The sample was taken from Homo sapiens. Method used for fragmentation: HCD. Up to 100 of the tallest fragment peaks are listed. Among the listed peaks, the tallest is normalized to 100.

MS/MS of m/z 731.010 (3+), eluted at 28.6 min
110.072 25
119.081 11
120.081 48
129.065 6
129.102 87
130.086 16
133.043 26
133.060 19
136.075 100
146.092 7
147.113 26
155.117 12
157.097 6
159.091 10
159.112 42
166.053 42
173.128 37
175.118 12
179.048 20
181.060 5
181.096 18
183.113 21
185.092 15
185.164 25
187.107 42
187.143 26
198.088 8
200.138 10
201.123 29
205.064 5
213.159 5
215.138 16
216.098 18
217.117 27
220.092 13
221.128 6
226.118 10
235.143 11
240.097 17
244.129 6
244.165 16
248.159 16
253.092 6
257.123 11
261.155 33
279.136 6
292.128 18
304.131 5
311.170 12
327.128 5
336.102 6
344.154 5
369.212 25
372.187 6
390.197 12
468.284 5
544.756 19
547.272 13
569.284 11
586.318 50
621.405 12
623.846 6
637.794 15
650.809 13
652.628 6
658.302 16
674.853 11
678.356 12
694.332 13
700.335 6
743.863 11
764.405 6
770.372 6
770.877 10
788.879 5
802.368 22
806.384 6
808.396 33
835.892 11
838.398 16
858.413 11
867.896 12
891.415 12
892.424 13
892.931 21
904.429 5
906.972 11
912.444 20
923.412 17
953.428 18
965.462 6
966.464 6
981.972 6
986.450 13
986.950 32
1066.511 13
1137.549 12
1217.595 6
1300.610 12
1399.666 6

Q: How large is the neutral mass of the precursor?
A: By the relation M = (m/z − 1.00728) × 3, M is 2190.008 Da.

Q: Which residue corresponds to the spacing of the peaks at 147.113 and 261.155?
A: A residue mass of 114.043, that of asparagine (N), matches the observed gap of 114.042.

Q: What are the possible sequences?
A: {"LSQQMGM[Oxidation]VYALDHDPVENK": "90%", "LSQQM[Oxidation]GMVYALDHDPVENK": "5%"}
The doubt is over which residue is modified.

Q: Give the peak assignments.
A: 110.072 -> immonium H; 129.102 -> y1-H2O; 130.086 -> y1-NH3; 136.075 -> immonium Y; 147.113 -> y1; 173.128 -> a2; 183.113 -> b2-H2O; 201.123 -> b2; 244.129 -> y2-NH3; 261.155 -> y2; 304.131 -> int GM[Oxidation]V; 311.170 -> b3-H2O; 336.102 -> int MGM[Oxidation]; 344.154 -> int SQQ; 372.187 -> y3-H2O; 390.197 -> y3; 569.284 -> y10++; 586.318 -> y5; 650.809 -> y11++; 700.335 -> y12++; 770.372 -> y14-CH4SO++; 770.877 -> y14-CH4SO++ 13C; 802.368 -> y14++; 835.892 -> y15-CH4SO++; 838.398 -> y7; 867.896 -> y15++; 891.415 -> b8; 892.424 -> b8 13C; 923.412 -> y16-NH3++; 953.428 -> y8; 986.950 -> y17-H2O++; 1066.511 -> y9; 1137.549 -> y10; 1300.610 -> y11; 1399.666 -> y12

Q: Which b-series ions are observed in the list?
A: b2 and b8.

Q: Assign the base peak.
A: The ion immonium Y gives the peak at m/z 136.075; it corresponds to the immonium ion of tyrosine.

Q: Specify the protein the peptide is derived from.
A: Pro-epidermal growth factor (EGF, P01133), residues 507 to 525.

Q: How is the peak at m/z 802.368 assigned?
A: Ion: y14++. m/z: 802.368. Corresponds to the last 14 residues (GMVYALDHDPVENK), charge 2+.